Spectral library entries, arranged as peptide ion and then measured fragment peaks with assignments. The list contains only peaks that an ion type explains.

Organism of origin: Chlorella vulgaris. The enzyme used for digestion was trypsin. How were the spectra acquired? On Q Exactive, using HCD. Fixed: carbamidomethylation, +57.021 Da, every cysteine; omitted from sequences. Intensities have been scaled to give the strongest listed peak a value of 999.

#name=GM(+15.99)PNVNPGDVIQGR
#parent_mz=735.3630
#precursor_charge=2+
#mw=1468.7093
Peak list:
> {101.071, 184} = imm Q
> {158.092, 64} = y1-NH3
> {175.119, 262} = y1
> {205.064, 193} = b2
> {232.140, 121} = y2
> {360.198, 115} = y3
> {421.224, 65} = y8(2+)
> {515.228, 111} = b5
> {572.350, 231} = y5
> {633.331, 354} = y12(2+)
> {744.401, 58} = y7
> {841.450, 999} = y8
> {955.494, 599} = y9
END
Estimated confidence: almost certain, 99%

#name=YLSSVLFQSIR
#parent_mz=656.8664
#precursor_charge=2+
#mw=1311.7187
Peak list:
> {101.071, 75} = imm Q
> {120.081, 274} = imm F
> {136.076, 999} = imm Y
> {158.092, 38} = y1-NH3
> {169.097, 37} = int. SV-H2O
> {173.128, 62} = int. LS-CO
> {175.119, 165} = y1
> {183.113, 32} = int. LS-H2O
> {185.165, 39} = int. VL-CO
> {187.108, 19} = int. SV
> {201.123, 97} = int. LS
> {213.160, 33} = int. VL
> {216.098, 33} = int. QS
> {233.166, 28} = int. LF-CO
> {249.159, 650} = a2
> {256.128, 79} = int. SSV-H2O
> {261.159, 16} = int. LF
> {274.139, 37} = int. SSV
> {277.154, 223} = b2
> {288.202, 16} = y2
> {346.175, 37} = b3-H2O
> {364.187, 36} = b3
> {375.236, 53} = y3
> {433.207, 33} = b4-H2O
> {486.267, 28} = y4-NH3
> {503.295, 73} = y4
> {650.361, 222} = y5
> {763.444, 362} = y6
> {862.518, 91} = y7
> {949.549, 120} = y8
> {1019.564, 19} = y9-NH3
> {1036.578, 601} = y9
> {1149.651, 46} = y10
END
Estimated confidence: almost certain, 99%

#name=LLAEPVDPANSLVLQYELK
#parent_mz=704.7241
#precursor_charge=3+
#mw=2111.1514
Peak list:
> {101.071, 474} = imm Q
> {102.055, 336} = imm E
> {129.102, 921} = y1-H2O
> {130.086, 299} = y1-NH3
> {136.076, 526} = imm Y
> {147.113, 475} = y1
> {199.180, 999} = a2
> {227.175, 914} = b2
> {260.196, 332} = y2
> {283.140, 311} = int. PAN
> {284.124, 111} = int. DPA
> {298.140, 112} = int. AEP
> {298.210, 371} = b3
> {312.156, 813} = int. PVD
> {314.172, 110} = int. LAE
> {371.229, 106} = y3-H2O
> {389.239, 91} = y3
> {427.257, 350} = b4
> {480.242, 88} = int. PVDPA
> {552.306, 348} = y4
> {663.346, 931} = y5-NH3
> {680.354, 316} = y5
> {738.405, 405} = b7
> {793.448, 821} = y6
> {892.516, 708} = y7
> {906.477, 110} = b9
> {991.523, 100} = y18-NH3(2+)
> {1005.600, 88} = y8
> {1206.653, 117} = y10
END
Estimated confidence: almost certain, 99%